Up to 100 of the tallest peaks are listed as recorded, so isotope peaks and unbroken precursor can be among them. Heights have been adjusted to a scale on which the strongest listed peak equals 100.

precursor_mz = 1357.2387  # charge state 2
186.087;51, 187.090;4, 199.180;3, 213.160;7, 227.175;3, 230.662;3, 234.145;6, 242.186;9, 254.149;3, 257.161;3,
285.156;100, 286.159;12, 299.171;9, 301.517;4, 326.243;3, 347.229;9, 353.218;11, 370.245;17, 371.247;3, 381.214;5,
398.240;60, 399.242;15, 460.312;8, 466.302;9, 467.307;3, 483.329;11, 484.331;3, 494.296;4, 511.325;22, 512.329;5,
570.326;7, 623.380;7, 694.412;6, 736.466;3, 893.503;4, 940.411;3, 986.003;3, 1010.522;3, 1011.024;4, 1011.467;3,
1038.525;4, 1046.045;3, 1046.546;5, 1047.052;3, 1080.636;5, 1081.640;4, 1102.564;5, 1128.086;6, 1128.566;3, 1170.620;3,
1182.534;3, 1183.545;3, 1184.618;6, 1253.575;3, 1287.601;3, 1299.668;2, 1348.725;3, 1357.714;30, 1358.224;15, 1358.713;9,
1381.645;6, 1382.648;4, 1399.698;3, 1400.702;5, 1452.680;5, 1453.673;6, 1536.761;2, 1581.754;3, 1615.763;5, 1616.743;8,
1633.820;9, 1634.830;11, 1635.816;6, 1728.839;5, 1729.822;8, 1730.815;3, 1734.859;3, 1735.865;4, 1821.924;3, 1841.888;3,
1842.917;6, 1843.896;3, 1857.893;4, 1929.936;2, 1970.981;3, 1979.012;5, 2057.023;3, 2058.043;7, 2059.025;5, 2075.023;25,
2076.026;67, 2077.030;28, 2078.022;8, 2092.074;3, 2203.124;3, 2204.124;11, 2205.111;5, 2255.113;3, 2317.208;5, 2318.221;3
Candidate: GQVIIKPGSVTPHTEFEAQAYILSK [99%]
Elemental formula: C124H197N31O37; Calculated monoisotopic mass: 2712.4487 Da; Precursor mass error: +5.2 ppm; Share of listed intensity explained: 57%; Bonds covered: 16 of 24; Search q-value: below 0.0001; Protein match: Elongation factor Tu (tuf, A0ABY6ICY7); Species: Streptomyces peucetius; Neutral mass: 2712.463 Da; Stretches of unproven order: G1-Q2, G8-V10, T14-E17, A18-Q19, S24-K25
Ion assignments:
b2+: 186.09
b2+ 13C: 187.09
internal-II-CO: 199.18
internal-VI: 213.16
internal-II: 227.18
y2+: 234.15
internal-IK: 242.19
a3+: 257.16
b3+: 285.16
b3+ 13C: 286.16
internal-VII: 326.24
y3+: 347.23
a4+: 370.25
a4+ 13C: 371.25
b4-NH3+: 381.21
b4+: 398.24
b4+ 13C: 399.24
y4+: 460.31
a5+: 483.33
a5+ 13C: 484.33
b5-NH3+: 494.30
b5+: 511.33
b5+ 13C: 512.33
y5+: 623.38
y6+: 694.41
b7+: 736.47
y8+: 893.50
b19++: 1010.52
b19++ 13C: 1011.02
b20++: 1046.05
b20++ 13C: 1046.55
b20++ 13C2: 1047.05
b11+: 1080.64
b11+ 13C: 1081.64
precursor-NH3++: 1348.73
y12+: 1399.70
y12+ 13C: 1400.70
y13+: 1536.76
y14+: 1633.82
y14+ 13C: 1634.83
y15+: 1734.86
y15+ 13C: 1735.87
y19-H2O+: 2057.02
y19-NH3+: 2058.04
y19+: 2075.02
y20+: 2203.12

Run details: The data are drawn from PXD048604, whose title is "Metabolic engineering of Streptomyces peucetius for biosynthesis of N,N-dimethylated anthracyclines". Organism(s): Streptomyces peucetius subsp. caesius. The peptides come from proteins digested with trypsin. Tandem mass spectra were obtained on Q Exactive HF by means of HCD fragmentation.